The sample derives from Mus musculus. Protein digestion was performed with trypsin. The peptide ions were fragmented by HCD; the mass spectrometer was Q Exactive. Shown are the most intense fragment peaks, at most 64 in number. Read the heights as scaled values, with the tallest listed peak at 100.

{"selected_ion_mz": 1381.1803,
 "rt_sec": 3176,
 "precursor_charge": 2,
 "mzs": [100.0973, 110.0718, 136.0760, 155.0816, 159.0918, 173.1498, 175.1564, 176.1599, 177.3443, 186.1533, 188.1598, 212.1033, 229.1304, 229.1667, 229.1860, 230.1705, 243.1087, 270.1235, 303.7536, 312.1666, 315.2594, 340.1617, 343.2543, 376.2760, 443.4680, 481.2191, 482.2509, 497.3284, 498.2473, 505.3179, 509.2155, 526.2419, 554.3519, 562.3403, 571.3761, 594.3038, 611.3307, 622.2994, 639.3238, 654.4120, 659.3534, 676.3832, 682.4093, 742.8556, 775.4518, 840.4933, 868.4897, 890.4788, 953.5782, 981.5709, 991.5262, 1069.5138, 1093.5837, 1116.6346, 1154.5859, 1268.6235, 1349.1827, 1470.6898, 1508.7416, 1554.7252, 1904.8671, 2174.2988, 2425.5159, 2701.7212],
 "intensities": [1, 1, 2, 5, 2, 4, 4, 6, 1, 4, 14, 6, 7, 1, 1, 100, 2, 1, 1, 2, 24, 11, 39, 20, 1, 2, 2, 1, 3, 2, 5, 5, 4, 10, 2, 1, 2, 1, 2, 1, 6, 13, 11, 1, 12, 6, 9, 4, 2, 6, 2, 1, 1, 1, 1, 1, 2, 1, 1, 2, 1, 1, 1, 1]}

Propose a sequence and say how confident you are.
{"[TMT6plex]-LPGGQWIYM[Oxidation]SDNYTDVNGEK[TMT6plex]": "near certain, 99%"}

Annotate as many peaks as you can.
immonium Y 136.0760 | PG internal 155.0816 | immonium W 159.0918 | PGG internal 212.1033 | whole tag 230.1705 | GGQ internal 243.1087 | a1 315.2594 | PGGQ internal 340.1617 | b1 343.2543 | y1 376.2760 | b3 497.3284 | y2 505.3179 | PGGQW internal 526.2419 | b4 554.3519 | y3 562.3403 | PGGQWI internal 639.3238 | a5 654.4120 | y4-NH3 659.3534 | y4 676.3832 | b5 682.4093 | y5 775.4518 | a6 840.4933 | b6 868.4897 | y6 890.4788 | a7 953.5782 | b7 981.5709 | y7 991.5262 | y8 1154.5859 | y9 1268.6235 | precursor-CH4SO(2+) 1349.1827 | y11 1470.6898

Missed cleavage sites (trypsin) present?
The peptide contains none.

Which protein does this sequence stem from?
Dysferlin (Dysf, Q9ESD7), residues 970 to 989.